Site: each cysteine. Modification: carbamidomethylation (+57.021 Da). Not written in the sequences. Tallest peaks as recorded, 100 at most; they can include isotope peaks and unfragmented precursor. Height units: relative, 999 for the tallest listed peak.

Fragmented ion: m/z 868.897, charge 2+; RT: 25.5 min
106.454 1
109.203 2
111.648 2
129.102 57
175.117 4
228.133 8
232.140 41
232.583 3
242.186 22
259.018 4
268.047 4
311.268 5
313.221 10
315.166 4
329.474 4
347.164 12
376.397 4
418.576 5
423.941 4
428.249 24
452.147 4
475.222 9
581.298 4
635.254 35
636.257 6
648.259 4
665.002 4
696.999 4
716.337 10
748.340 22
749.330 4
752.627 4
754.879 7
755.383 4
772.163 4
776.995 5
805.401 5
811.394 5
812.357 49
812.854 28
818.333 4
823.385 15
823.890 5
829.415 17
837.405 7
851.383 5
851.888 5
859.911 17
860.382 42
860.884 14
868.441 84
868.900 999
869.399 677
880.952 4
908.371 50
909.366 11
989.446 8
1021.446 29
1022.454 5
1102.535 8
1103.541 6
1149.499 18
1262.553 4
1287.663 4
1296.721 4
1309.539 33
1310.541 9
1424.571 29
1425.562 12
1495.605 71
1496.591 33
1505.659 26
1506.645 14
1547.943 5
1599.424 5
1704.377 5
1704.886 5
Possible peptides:
1. IKADCQLCICQDGR [99%]
Molecular formula: C68H117N23O24S3; Theoretical neutral mass: 1735.7804 Da; Matched intensity: 86%; Measured neutral mass: 1735.779 Da
Labelled peaks: [(175.12, "y1"), (232.14, "y2"), (242.19, "b2"), (313.22, "b3"), (315.17, "int(KAD)"), (347.16, "y3"), (428.25, "b4"), (475.22, "y4"), (635.25, "y5"), (636.26, "y5 M+1"), (716.34, "b6"), (748.34, "y6"), (811.39, "b7-H2O"), (812.36, "y13(2+)"), (812.85, "y13(2+) M+1"), (829.42, "b7"), (860.38, "parent-NH3(2+)"), (860.88, "parent-NH3(2+) M+1"), (868.90, "parent(2+)"), (869.40, "parent(2+) M+1"), (908.37, "y7"), (909.37, "y7 M+1"), (989.45, "b8"), (1021.45, "y8"), (1022.45, "y8 M+1"), (1102.54, "b9"), (1103.54, "b9 M+1"), (1149.50, "y9"), (1262.55, "b10"), (1309.54, "y10"), (1310.54, "y10 M+1"), (1424.57, "y11"), (1425.56, "y11 M+1"), (1495.61, "y12"), (1505.66, "b12")]

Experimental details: The sample: run type: standard. Peptides were fragmented with HCD. Material: synthetic peptides.